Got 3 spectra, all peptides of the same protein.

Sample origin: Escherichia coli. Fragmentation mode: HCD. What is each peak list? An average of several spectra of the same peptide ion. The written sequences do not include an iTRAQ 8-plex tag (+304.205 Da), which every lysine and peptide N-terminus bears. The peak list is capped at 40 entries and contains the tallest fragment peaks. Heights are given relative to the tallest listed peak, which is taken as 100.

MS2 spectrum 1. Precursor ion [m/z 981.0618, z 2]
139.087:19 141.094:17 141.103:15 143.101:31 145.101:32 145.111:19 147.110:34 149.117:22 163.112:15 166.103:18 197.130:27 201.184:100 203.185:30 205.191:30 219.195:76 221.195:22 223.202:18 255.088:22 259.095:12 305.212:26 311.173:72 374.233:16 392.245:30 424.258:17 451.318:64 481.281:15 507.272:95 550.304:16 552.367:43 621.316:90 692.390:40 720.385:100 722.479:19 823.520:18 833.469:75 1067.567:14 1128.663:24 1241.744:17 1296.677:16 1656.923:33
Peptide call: SDNVIFSATGITK - very high
Marked peaks: y1+ at 451.318; y2+ at 552.367; y4+ at 722.479; y5+ at 823.520; y8+ at 1128.663; y9+ at 1241.744; b1+ at 392.245; b2+ at 507.272; b3+ at 621.316; b4+ at 720.385; b5+ at 833.469; b7+ at 1067.567; b10+ at 1296.677; a4+ at 692.390; intact tag at 305.212

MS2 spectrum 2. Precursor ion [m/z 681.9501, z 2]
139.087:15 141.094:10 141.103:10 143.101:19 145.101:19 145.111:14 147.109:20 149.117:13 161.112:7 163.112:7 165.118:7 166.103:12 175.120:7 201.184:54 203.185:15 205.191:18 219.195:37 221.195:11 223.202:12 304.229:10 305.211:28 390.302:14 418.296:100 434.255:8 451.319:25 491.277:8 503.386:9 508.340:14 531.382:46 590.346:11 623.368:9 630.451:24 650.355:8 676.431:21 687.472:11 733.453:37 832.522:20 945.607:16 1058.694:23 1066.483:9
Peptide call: LIVGPGAK - very high
Marked peaks: y1+ at 451.319; y4+ at 676.431; y5+ at 733.453; y6+ at 832.522; y7+ at 945.607; b1+ at 418.296; b2+ at 531.382; b3+ at 630.451; b4+ at 687.472; a1+ at 390.302; a2+ at 503.386; intact tag at 305.211

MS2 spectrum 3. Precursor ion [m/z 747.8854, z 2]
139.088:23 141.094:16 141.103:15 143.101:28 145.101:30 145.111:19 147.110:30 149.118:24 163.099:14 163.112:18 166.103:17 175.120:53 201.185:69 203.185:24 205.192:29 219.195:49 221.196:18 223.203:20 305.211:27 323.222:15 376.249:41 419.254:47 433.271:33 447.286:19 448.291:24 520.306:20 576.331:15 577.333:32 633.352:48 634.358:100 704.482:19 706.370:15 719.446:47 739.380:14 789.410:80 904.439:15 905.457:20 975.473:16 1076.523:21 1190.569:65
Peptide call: NTADGAAVNAMR - very high
Marked peaks: y1+ at 175.120; y8+ at 789.410; y9+ at 904.439; y10+ at 975.473; y11+ at 1076.523; b1+ at 419.254; b2+ at 520.306; b4+ at 706.370; b7+ at 905.457; prec-NH3++ at 739.380; intact tag at 305.211

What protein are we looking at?
Fructose-1,6-bisphosphatase 1 class 2 (glpX, P0A9C9).

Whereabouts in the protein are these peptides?
NTADGAAVNAMR (30-41), LIVGPGAK (123-130), SDNVIFSATGITK (275-287).

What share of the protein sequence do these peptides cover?
33 of 336 residues; coverage 10%.